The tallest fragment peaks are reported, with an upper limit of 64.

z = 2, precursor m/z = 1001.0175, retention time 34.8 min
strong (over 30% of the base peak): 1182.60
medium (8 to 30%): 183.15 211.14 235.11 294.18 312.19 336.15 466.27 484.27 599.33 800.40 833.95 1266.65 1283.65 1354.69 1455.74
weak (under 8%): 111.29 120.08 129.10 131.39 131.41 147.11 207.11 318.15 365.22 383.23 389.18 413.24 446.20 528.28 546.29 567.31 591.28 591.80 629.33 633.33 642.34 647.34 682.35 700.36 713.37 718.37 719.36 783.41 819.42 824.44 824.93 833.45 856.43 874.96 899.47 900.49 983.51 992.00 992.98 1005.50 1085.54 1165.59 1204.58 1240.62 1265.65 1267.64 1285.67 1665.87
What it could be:
- SFTPITATPWVSNPNNVR (confidence 0.99)
PTMs: none | Chemical formula: C90H137N25O27 | Cleavages seen: 11 of 17 | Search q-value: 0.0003 | Precursor neutral mass: 2000.020 Da | Residues the ladder does not order: S1-F2, P4-I5, P14-R18
What each peak is: 599.33 -> y5+, 713.37 -> y6+, 800.40 -> y7+, 899.47 -> y8+, 1085.54 -> y9+, 1182.60 -> y10+, 591.80 -> y10++, 1283.65 -> y11+, 642.34 -> y11++, 1354.69 -> y12+, 1455.74 -> y13+, 1665.87 -> y15+, 833.45 -> y15++, 235.11 -> b2+, 336.15 -> b3+, 546.29 -> b5+, 647.34 -> b6+, 718.37 -> b7+, 819.42 -> b8+, 1165.59 -> y10-NH3+, 1265.65 -> y11-H2O+, 633.33 -> y11-H2O++, 719.36 -> y13-H2O++, 824.44 -> y15-H2O++, 824.93 -> y15-NH3++, 874.96 -> y16-H2O++, 318.15 -> b3-H2O+, 528.28 -> b5-H2O+, 629.33 -> b6-H2O+, 700.36 -> b7-H2O+, 207.11 -> a2+, 992.00 -> p-H2O++, 183.15 -> int PI-CO, 211.14 -> int PI, 294.18 -> int TPI-H2O, 312.19 -> int TPI, 383.23 -> int PITA, 413.24 -> int TPIT, 484.27 -> int PITAT, 120.08 -> immonium F, 833.95 -> y15++ 13C

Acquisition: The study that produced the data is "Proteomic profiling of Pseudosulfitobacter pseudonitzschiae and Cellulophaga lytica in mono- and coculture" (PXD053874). Organisms in this study: Cellulophaga lytica and Pseudosulfitobacter pseudonitzschiae. Experimental condition: material: cells from agar colonies; medium: RMAR agar (1.2% agar). The protein sample was treated with trypsin for digestion. The instrument was Orbitrap Exploris 480, and the fragmentation method was HCD.